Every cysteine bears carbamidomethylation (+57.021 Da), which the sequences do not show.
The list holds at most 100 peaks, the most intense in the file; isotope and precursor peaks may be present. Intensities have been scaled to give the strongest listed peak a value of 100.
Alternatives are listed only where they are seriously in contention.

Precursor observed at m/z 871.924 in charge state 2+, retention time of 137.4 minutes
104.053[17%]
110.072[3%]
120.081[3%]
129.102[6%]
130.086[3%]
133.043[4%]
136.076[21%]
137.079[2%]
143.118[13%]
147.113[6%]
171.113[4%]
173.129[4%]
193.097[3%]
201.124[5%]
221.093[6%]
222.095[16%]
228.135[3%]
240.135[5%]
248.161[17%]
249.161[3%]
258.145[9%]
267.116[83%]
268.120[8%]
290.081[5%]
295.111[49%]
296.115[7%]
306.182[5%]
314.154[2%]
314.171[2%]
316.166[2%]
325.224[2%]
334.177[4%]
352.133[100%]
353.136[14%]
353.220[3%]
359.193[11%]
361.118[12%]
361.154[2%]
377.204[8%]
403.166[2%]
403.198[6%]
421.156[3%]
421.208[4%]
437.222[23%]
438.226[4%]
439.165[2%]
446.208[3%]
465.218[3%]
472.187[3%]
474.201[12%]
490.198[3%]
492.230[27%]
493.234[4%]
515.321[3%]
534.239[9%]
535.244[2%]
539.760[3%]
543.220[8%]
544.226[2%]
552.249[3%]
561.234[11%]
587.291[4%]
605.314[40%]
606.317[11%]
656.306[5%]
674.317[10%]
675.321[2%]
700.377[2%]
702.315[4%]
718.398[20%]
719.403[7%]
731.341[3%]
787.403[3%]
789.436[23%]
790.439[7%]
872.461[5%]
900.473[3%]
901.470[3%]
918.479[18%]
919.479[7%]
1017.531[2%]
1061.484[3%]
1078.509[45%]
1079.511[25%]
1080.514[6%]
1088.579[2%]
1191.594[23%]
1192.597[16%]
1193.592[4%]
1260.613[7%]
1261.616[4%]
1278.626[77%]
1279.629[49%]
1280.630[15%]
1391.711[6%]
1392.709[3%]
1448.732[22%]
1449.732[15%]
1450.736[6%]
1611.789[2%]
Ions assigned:
147.113 → y(1)+
248.161 → y(2)+
377.204 → y(3)+
492.230 → y(4)+
605.314 → y(5)+
718.398 → y(6)+
789.436 → y(7)+
918.479 → y(8)+
1078.509 → y(9)+
539.760 → y(9)++
1191.594 → y(10)+
1278.626 → y(11)+
1391.711 → y(12)+
1448.732 → y(13)+
1611.789 → y(14)+
295.111 → b(2)+
352.133 → b(3)+
465.218 → b(4)+
552.249 → b(5)+
129.102 → y(1)-H2O+
130.086 → y(1)-NH3+
359.193 → y(3)-H2O+
900.473 → y(8)-H2O+
1061.484 → y(9)-NH3+
587.291 → y(10)-H2O++
1260.613 → y(11)-H2O+
534.239 → b(5)-H2O+
267.116 → a(2)+
437.222 → a(4)+
143.118 → internal-GI-CO
171.113 → internal-GI
173.129 → internal-IS-CO
193.097 → internal-YG-CO
201.124 → internal-IS
221.093 → internal-YG
240.135 → internal-GIS-H2O
258.145 → internal-GIS
290.081 → internal-CQ[Deamidated]
314.171 → internal-Q[Deamidated]AI
334.177 → internal-YGI
361.118 → internal-CQ[Deamidated]A
361.154 → internal-SLC
403.166 → internal-LCQ[Deamidated]
421.208 → internal-YGIS
474.201 → internal-LCQ[Deamidated]A
490.198 → internal-SLCQ[Deamidated]
104.053 → immonium M
133.043 → immonium C(cam)
136.076 → immonium Y
137.079 → immonium Y M+1
268.120 → a(2)+ M+1
296.115 → b(2)+ M+1
353.136 → b(3)+ M+1
438.226 → a(4)+ M+1
493.234 → y(4)+ M+1
535.244 → b(5)-H2O+ M+1
606.317 → y(5)+ M+1
719.403 → y(6)+ M+1
790.439 → y(7)+ M+1
901.470 → y(8)-H2O+ M+1
919.479 → y(8)+ M+1
1079.511 → y(9)+ M+1
1080.514 → y(9)+ M+2
1192.597 → y(10)+ M+1
1193.592 → y(10)+ M+2
1261.616 → y(11)-H2O+ M+1
1279.629 → y(11)+ M+1
1280.630 → y(11)+ M+2
1392.709 → y(12)+ M+1
1449.732 → y(13)+ M+1
1450.736 → y(13)+ M+2
Putative peptide: MYGISLCQ[Deamidated]AILDETK (very strong)
Monoisotopic mass: 1741.8267 Da | Backbone bonds with an ion: 14 of 14 | Protein's organism: Homo sapiens | Precursor neutral mass: 1741.833 Da

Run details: This sample is of Homo sapiens origin. Sample details: material: stimulated saliva; extract: LysC and trypsin digest; method: nano-LC C18 reversed phase, Q Exactive HF, top12 DDA HCD. Protein cleavage by trypsin. How were the ions fragmented? By HCD.